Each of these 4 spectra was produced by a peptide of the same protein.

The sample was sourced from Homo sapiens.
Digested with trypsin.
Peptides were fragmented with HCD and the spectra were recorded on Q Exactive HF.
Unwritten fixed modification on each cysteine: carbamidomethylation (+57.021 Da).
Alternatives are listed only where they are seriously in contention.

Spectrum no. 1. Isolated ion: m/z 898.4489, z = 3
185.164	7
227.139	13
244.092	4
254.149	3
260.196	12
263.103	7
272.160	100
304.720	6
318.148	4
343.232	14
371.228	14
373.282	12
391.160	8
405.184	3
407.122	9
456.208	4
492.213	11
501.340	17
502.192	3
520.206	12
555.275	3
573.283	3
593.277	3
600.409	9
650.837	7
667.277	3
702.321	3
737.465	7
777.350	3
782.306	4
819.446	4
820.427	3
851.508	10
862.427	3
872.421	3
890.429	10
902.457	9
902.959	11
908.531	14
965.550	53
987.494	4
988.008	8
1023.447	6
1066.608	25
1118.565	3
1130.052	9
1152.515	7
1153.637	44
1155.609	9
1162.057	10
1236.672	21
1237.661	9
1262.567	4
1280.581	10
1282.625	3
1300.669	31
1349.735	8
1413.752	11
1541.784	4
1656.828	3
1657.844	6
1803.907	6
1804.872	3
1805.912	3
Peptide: TGLVSDM(ox)GIFDQIM(ox)STGGGGHVQLLK [very strong, 99%]
Ions assigned: internal DQ at 244.092; b3-H2O at 254.149; y2 at 260.196; internal FD at 263.103; b3 at 272.160; internal M(ox)GI at 318.148; a4 at 343.232; b4 at 371.228; y3 at 373.282; internal FDQ at 391.160; internal SDM(ox)G at 407.122; y4 at 501.340; b6-H2O at 555.275; b6 at 573.283; y5 at 600.409; y13^2 at 650.837; y6 at 737.465; b8 at 777.350; y8 at 851.508; a9 at 862.427; b9-H2O at 872.421; b9 at 890.429; y17^2 at 902.457; y17^2 13C at 902.959; y9 at 908.531; y10 at 965.550; y11 at 1066.608; y22-CH4SO^2 at 1130.052; b11 at 1152.515; y12 at 1153.637; y22^2 at 1162.057; y13-CH4SO at 1236.672; b12-H2O at 1262.567; b12 at 1280.581; y13 at 1300.669; y14 at 1413.752; y16 at 1656.828; y16 13C at 1657.844; y17 at 1803.907

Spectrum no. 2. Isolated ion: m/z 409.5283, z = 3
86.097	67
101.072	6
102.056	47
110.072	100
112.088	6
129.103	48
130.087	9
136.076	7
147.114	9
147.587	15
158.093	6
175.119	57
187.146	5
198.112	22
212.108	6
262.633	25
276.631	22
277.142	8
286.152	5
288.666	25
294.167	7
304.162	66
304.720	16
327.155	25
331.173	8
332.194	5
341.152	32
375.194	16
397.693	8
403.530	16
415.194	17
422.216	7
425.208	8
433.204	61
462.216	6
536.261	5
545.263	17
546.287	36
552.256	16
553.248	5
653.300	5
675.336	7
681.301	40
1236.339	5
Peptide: HREEELEER [strong, 90%]
Ions assigned: L/I immonium at 86.097; E immonium at 102.056; H immonium at 110.072; R-NH3 immonium at 112.088; b2^2 at 147.587; y1-NH3 at 158.093; y1 at 175.119; b3^2 at 212.108; b4^2 at 276.631; b2-NH3 at 277.142; y2-H2O at 286.152; b2 at 294.167; y2 at 304.162; b5^2 at 341.152; b6^2 at 397.693; parent-H2O^3 at 403.530; y3-H2O at 415.194; y3 at 433.204; b7^2 at 462.216; y8-H2O^2 at 536.261; y8^2 at 545.263; y4 at 546.287; b4 at 552.256; a5 at 653.300; y5 at 675.336; b5 at 681.301

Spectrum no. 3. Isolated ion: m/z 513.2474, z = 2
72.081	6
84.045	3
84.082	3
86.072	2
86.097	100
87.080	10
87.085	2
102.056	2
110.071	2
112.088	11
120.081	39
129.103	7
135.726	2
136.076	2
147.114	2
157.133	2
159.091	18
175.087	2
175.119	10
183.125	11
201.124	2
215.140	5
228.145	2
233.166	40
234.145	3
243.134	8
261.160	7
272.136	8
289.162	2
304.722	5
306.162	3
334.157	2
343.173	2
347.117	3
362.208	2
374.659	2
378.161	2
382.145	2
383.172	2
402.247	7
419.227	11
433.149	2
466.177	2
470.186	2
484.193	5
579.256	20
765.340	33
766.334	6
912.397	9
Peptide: IFWCGQSK [very strong, 99%]
Ions assigned: Q-NH3 immonium at 84.045; K-NH3 immonium at 84.082; L/I immonium at 86.097; F immonium at 120.081; y1-H2O at 129.103; y1 at 147.114; W immonium at 159.091; a2 at 233.166; y2 at 234.145; b2 at 261.160; internal FW-CO at 306.162; internal FW at 334.157; internal WC at 347.117; y3 at 362.208; y6-NH3^2 at 374.659; y6^2 at 383.172; y4 at 419.227; internal CGQS at 433.149; y5 at 579.256; y6 at 765.340; y7 at 912.397

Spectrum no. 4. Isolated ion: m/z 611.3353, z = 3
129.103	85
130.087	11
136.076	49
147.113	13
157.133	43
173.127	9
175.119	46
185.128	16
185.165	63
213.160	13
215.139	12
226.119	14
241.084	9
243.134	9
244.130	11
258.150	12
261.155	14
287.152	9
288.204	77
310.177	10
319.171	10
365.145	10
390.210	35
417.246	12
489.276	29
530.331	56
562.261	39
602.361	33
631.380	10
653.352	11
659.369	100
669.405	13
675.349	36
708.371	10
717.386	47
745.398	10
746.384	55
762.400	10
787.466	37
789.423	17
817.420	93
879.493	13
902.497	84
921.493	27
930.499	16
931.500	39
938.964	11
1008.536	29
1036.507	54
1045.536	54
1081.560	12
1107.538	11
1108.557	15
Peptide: FREELAALDKEIEIR [very strong, 99%]
Ions assigned: internal LA-CO at 157.133; y1 at 175.119; internal LA at 185.128; internal EL-CO at 215.139; internal EL at 243.134; internal DK at 244.130; b2-NH3 at 287.152; y2 at 288.204; y3 at 417.246; y4 at 530.331; b4 at 562.261; y5 at 659.369; b5 at 675.349; b12^2 at 708.371; b6 at 746.384; y6 at 787.466; a7 at 789.423; b7 at 817.420; y7 at 902.497; b8 at 930.499; b9 at 1045.536

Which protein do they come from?
Polyunsaturated fatty acid lipoxygenase ALOX15 (ALOX15, P16050).

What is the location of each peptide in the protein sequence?
HREEELEER (127-135), IFWCGQSK (206-213), TGLVSDMGIFDQIMSTGGGGHVQLLK (405-430), FREELAALDKEIEIR (626-640).

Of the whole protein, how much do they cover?
The sequence coverage is 58 of 662 residues, equal to 9%.